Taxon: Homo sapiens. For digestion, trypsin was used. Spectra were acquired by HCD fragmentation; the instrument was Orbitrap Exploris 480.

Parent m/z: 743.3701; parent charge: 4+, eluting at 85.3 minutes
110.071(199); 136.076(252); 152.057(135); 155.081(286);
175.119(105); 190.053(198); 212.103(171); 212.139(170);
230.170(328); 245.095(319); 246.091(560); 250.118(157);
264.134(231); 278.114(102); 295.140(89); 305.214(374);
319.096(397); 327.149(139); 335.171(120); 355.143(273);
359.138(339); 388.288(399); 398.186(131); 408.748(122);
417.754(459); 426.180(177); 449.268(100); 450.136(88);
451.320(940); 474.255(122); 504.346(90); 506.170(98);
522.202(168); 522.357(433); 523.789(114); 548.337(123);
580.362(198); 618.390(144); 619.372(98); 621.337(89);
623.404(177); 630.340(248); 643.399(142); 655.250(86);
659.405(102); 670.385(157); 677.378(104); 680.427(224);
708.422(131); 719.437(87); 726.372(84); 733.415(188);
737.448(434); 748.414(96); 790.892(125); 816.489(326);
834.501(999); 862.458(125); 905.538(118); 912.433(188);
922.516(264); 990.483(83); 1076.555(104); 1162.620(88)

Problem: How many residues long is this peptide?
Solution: A total of 23 residues.

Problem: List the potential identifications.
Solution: (+42.01)-AMNYNAK(+304.21)DEVDGGPPC(+57.02)APGGTAK(+304.21)
Chance of being right: 99%

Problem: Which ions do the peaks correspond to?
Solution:
| m/z | ion |
|---|---|
| 834.501 | y6 |
| 451.320 | y1 |
| 246.091 | MN internal |
| 417.754 | y6²⁺ |
| 737.448 | y5 |
| 522.357 | y2 |
| 305.214 | intact tag |
| 359.138 | b3 |
| 816.489 | y6-H2O |
| 245.095 | b2 |
| 155.081 | GP internal |
| 355.143 | PPC(+57.02) internal |
| 136.076 | Y immonium |
| 630.340 | y10²⁺ |
| 680.427 | y4 |
| 733.415 | NAK(+304.21)D internal |
| 426.180 | PPC(+57.02)A internal |
| 623.404 | y3 |
| 212.103 | GGP internal |
| 522.202 | b4 |
| 250.118 | NY-CO internal |
| 618.390 | NAK(+304.21) internal |
| 548.337 | K(+304.21)D internal |
| 408.748 | y6-H2O²⁺ |
| 905.538 | y7 |
| 677.378 | K(+304.21)DE internal |
| 278.114 | NY internal |
| 619.372 | AK(+304.21)D internal |
| 748.414 | AK(+304.21)DE internal |
| 504.346 | y2-H2O |
| 621.337 | y10-H2O²⁺ |
| 1162.620 | y9 |
| 719.437 | y5-H2O |

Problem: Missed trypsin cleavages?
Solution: Missed cleavages: 1; C-terminal to K7.